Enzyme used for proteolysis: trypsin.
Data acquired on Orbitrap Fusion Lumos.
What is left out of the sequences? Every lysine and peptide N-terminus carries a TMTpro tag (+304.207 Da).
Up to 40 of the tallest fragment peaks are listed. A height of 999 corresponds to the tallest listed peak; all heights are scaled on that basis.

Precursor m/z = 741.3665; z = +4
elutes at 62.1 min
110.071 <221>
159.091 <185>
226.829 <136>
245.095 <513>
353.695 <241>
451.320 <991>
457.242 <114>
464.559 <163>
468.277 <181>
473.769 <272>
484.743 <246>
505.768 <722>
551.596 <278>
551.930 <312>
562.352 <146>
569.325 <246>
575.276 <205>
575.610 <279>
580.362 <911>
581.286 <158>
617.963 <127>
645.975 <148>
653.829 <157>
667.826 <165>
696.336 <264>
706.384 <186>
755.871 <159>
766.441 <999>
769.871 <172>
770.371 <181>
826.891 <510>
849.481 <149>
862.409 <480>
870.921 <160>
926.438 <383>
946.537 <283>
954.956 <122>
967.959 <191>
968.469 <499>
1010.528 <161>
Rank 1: YTHFDAGTHGFNAQTPM(ox)WEK
Certainty: 99%
Modified residues: oxidation on M17
Theoretical neutral mass: 2961.4365 Da
Explained intensity: 85%
Cleavages seen: 15 of 19
Fragment ions: 451.320 = y1 +K, 580.362 = y2 +E, 766.441 = y3 +W, 457.242 = y4²⁺ +M(ox), 1010.528 = y5 +P, 505.768 = y5²⁺, 468.277 = b1 +Y, 569.325 = b2 +T, 706.384 = b3 +H, 353.695 = b3²⁺, 484.743 = b5²⁺ +FD, 667.826 = b9²⁺, 696.336 = b10²⁺ +G, 464.559 = b10³⁺, 769.871 = b11²⁺ +F, 826.891 = b12²⁺ +N, 551.596 = b12³⁺, 862.409 = b13²⁺ +A, 575.276 = b13³⁺, 926.438 = b14²⁺ +Q, 617.963 = b14³⁺, 562.352 = y2-H2O, 849.481 = y4-CH4SO, 473.769 = y5-CH4SO²⁺, 967.959 = b15-H2O²⁺, 245.095 = internal PM(ox), 110.071 = imm(H), 159.091 = imm(W), 551.930 = b12³⁺ iso1, 575.610 = b13³⁺ iso1, 770.371 = b11²⁺ iso1